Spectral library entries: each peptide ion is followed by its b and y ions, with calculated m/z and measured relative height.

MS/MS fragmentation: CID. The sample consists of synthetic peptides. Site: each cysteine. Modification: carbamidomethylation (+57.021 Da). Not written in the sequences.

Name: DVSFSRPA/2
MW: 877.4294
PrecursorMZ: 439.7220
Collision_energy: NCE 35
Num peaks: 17
187.1077 474 y2+
215.1026 338 b2+
289.1583 3 y5++
302.1347 102 b3+
332.6743 100 y6++
343.2088 46 y3+
346.6718 5 b6++
382.2085 7 y7++
395.1981 18 b7++
430.2408 482 y4+
449.2031 23 b4+
536.2351 42 b5+
577.3093 185 y5+
664.3413 999 y6+
692.3362 174 b6+
763.4097 1 y7+
789.3890 1 b7+

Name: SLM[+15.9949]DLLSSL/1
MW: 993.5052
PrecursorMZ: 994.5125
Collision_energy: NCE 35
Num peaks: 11
306.1660 17 y3+
348.1588 10 b3+
463.1857 34 b4+
532.3341 56 y5+
576.2698 232 b5+
647.3610 8 y6+
689.3538 999 b6+
776.3859 621 b7+
794.3964 97 y7+
863.4179 891 b8+
907.4805 14 y8+

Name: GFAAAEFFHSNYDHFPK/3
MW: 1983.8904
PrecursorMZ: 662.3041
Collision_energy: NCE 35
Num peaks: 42
196.1206 1 y3++
205.0972 53 b2+
244.1656 12 y2+
264.6501 2 y4++
276.1343 97 b3+
322.1635 2 y5++
347.1714 48 b4+
391.2340 15 y3+
418.2085 28 b5+
460.7167 2 y7++
489.7271 4 b9++
504.2327 12 y8++
528.2929 24 y4+
533.2430 3 b10++
547.2511 28 b6+
572.7621 32 y9++
590.2645 4 b11++
643.3198 56 y5+
646.2964 64 y10++
671.7962 1 b12++
694.3195 10 b7+
719.8306 124 y11++
729.3097 8 b13++
784.3519 271 y12++
797.8391 8 b14++
806.3832 8 y6+
819.8704 629 y13++
841.3879 6 b8+
855.3890 684 y14++
871.3734 19 b15++
890.9075 999 y15++
919.8997 7 b16++
920.4261 7 y7+
964.4418 2 y16++
978.4468 4 b9+
1007.4581 9 y8+
1065.4789 1 b10+
1144.5171 2 y9+
1179.5217 2 b11+
1291.5854 2 y10+
1342.5851 1 b12+
1457.6121 1 b13+

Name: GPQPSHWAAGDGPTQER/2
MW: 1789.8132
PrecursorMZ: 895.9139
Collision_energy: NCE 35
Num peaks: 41
283.1401 3 b3+
304.1616 11 y2+
380.1928 4 b4+
430.1989 1 y8++
431.2037 6 b8++
432.2201 10 y3+
466.7223 4 b9++
467.2249 10 b5+
495.2330 8 b10++
533.2678 7 y4+
581.2573 2 b12++
594.2756 11 y11++
604.2838 110 b6+
630.3206 43 y5+
662.8051 58 y12++
680.3074 6 b14++
687.3420 999 y6+
706.3211 16 y13++
744.3367 36 b15++
754.8475 468 y14++
790.3631 178 b7+
802.3690 55 y7+
808.8580 5 b16++
818.8768 30 y15++
859.3904 208 y8+
861.4002 112 b8+
867.4031 30 y16++
930.4276 193 y9+
932.4373 112 b9+
989.4588 37 b10+
1001.4647 339 y10+
1104.4857 697 b11+
1161.5072 40 b12+
1187.5439 260 y11+
1324.6029 81 y12+
1359.6077 17 b14+
1411.6349 25 y13+
1487.6663 26 b15+
1508.6876 250 y14+
1616.7089 42 b16+
1636.7462 8 y15+

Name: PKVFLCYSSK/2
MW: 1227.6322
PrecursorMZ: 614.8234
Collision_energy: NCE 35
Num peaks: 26
226.1550 230 b2+
234.1448 23 y2+
293.1916 1 b5++
321.1768 37 y3+
322.6391 5 y5++
325.2234 224 b3+
373.2069 17 b6++
379.1811 3 y6++
452.7153 3 y7++
454.7386 7 b7++
472.2918 79 b4+
484.2402 77 y4+
498.2546 8 b8++
502.2495 7 y8++
541.7706 12 b9++
566.2970 249 y9++
585.3759 126 b5+
644.2708 233 y5+
745.4066 58 b6+
757.3549 248 y6+
904.4233 757 y7+
908.4698 50 b7+
995.5019 55 b8+
1003.4918 999 y8+
1082.5339 53 b9+
1131.5867 36 y9+

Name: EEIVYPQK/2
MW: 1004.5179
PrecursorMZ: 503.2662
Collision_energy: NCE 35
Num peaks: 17
147.1128 3 y1+
259.0925 33 b2+
268.1474 1 y4++
275.1714 4 y2+
317.6816 1 y5++
372.1765 322 b3+
372.2242 322 y3+
374.2236 41 y6++
438.7449 1 y7++
471.2449 23 b4+
535.2875 999 y4+
634.3083 172 b5+
634.3559 172 y5+
731.3610 1 b6+
747.4399 75 y6+
859.4196 5 b7+
876.4825 1 y7+

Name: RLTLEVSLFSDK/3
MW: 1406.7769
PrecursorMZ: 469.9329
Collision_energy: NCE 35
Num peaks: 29
147.1128 58 y1+
175.0895 90 y3++
186.1237 46 b3++
262.1397 55 y2+
270.1924 25 b2+
305.1658 100 y5++
307.1870 97 b5++
348.6818 397 y6++
349.1718 397 y3+
356.7213 394 b6++
371.2401 133 b3+
398.2160 363 y7++
400.2372 379 b7++
456.7793 633 b8++
462.7373 61 y8++
484.3242 107 b4+
496.2402 999 y4+
519.2793 68 y9++
530.3135 226 b9++
573.8295 170 b10++
609.3243 242 y5+
613.3668 431 b5+
626.3452 69 y11++
631.3430 149 b11++
696.3563 567 y6+
712.4352 237 b6+
795.4247 110 y7+
799.4672 94 b7+
912.5513 40 b8+

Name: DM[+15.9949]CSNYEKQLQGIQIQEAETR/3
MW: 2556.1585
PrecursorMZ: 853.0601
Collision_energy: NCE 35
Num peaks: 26
263.0696 51 b2+
276.1666 183 y2+
303.1481 28 y5++
367.1774 21 y6++
405.2092 204 y3+
423.1003 76 b3+
476.2463 255 y4+
487.7487 77 y8++
510.1323 20 b4+
522.6917 75 b8++
544.2908 87 y9++
572.8015 84 y10++
586.7210 189 b9++
605.2889 425 y5+
624.1752 37 b5+
636.8307 189 y11++
643.2630 378 b10++
693.3728 142 y12++
707.2923 517 b11++
733.3475 999 y6+
735.8030 300 b12++
757.4021 96 y13++
787.2385 188 b6+
792.3451 987 b13++
846.4316 468 y7+
856.3743 19 b14++

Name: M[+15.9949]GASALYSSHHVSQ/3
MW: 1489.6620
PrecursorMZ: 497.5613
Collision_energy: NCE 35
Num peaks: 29
147.0764 62 y1+
205.0641 136 b2+
234.1084 192 y2+
276.1013 123 b3+
304.1510 16 y5++
333.1768 23 y3+
347.6670 30 y6++
363.1333 27 b4+
391.1830 76 y7++
434.1704 36 b5+
470.2358 515 y4+
472.7147 289 y8++
511.2240 12 b10++
529.2567 333 y9++
547.2545 71 b6+
564.7753 209 y10++
579.7535 203 b11++
607.2947 64 y5+
608.2913 903 y11++
629.2877 301 b12++
643.8098 388 y12++
672.3206 999 y13++
672.8037 999 b13++
694.3267 80 y6+
710.3178 32 b7+
781.3588 83 y7+
797.3498 6 b8+
944.4221 31 y8+
1158.4996 6 b11+

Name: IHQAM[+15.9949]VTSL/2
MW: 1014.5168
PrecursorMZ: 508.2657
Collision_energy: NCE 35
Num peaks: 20
219.1339 664 y2+
225.6266 1 b4++
251.1503 56 b2+
299.1443 8 b5++
320.1816 360 y3+
348.6785 45 b6++
379.2088 48 b3+
399.2024 374 b7++
419.2500 246 y4+
442.7184 810 b8++
450.2459 90 b4+
451.7237 54 y8++
566.2854 52 y5+
597.2814 294 b5+
637.3225 21 y6+
696.3497 788 b6+
765.3811 50 y7+
797.3975 999 b7+
884.4294 207 b8+
902.4400 21 y8+

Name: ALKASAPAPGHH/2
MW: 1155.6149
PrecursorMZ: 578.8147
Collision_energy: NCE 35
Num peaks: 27
185.1284 8 b2+
293.1357 32 y2+
308.1535 6 y6++
313.2234 99 b3+
350.1571 19 y3+
384.2605 294 b4+
387.1881 5 y8++
404.2398 4 b9++
422.7067 15 y9++
432.7505 15 b10++
447.2099 494 y4+
471.2926 154 b5+
486.7541 633 y10++
501.2800 93 b11++
518.2470 95 y5+
542.3297 758 b6+
543.2961 244 y11++
615.2997 999 y6+
639.3824 36 b7+
686.3369 227 y7+
710.4196 259 b8+
773.3689 520 y8+
807.4723 25 b9+
844.4060 574 y9+
864.4938 22 b10+
972.5010 44 y10+
1001.5527 312 b11+